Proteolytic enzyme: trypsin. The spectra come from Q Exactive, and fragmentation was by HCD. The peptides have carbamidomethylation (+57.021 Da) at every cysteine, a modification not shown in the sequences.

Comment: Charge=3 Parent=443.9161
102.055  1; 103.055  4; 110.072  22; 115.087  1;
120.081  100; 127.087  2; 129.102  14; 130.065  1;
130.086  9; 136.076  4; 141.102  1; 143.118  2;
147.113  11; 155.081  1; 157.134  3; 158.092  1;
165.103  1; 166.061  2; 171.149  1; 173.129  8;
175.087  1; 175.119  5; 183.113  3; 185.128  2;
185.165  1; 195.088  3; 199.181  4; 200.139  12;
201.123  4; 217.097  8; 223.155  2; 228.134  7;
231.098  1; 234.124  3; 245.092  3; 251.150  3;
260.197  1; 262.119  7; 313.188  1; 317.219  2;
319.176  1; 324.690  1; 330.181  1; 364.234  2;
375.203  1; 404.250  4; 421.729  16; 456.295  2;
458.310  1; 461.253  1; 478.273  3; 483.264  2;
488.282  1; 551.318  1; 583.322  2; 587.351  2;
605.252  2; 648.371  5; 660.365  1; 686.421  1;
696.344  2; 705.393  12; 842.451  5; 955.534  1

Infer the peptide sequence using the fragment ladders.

The precursor ion at m/z 443.9161 carries charge 3+, so its neutral mass is 1328.726 Da.

y series, C-terminal end first, starting from the mass of water plus a proton (19.018):
y1 147.113: +128.095 = K
y2 260.197: +113.084 = L/I
y3 317.219: +57.022 = G
y4 404.250: +87.031 = S
y5 551.318: +147.068 = F
y6 648.371: +97.053 = P
y7 705.393: +57.022 = G
y8 842.451: +137.058 = H
y9 955.534: +113.083 = L/I
From: last y ion; to: whole peptide (MH+); difference: 374.20 = residues not identified by this step

Starting from a proton (1.007), the b series reads from the N-terminus:
b2 262.119: +261.112 = a gap that fits F + N (order open)
b3 375.203: +113.084 = L/I
b4 488.282: +113.079 = L/I

Sequence with mass gaps: [261.112]LLHGPFSGLK. Mass does not tell L from I, so L stands for either.

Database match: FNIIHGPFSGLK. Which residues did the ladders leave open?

261.112: FN, 261.111 by calculation
Total: 1328.724 Da calculated, 1328.726 Da from the precursor.

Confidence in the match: near certain
Explained peaks: 147.113 = y1, 260.197 = y2, 317.219 = y3, 404.250 = y4, 551.318 = y5, 648.371 = y6, 324.690 = y6²⁺, 705.393 = y7, 842.451 = y8, 421.729 = y8²⁺, 955.534 = y9, 478.273 = y9²⁺, 262.119 = b2, 375.203 = b3, 488.282 = b4, 129.102 = y1-H2O, 130.086 = y1-NH3, 245.092 = b2-NH3, 234.124 = a2, 127.087 = internal GP-CO, 155.081 = internal GP, 195.088 = internal HG, 200.139 = internal NI-CO, 223.155 = internal IH-CO, 228.134 = internal NI, 251.150 = internal IH, 364.234 = internal IIH, 110.072 = H immonium, 120.081 = F immonium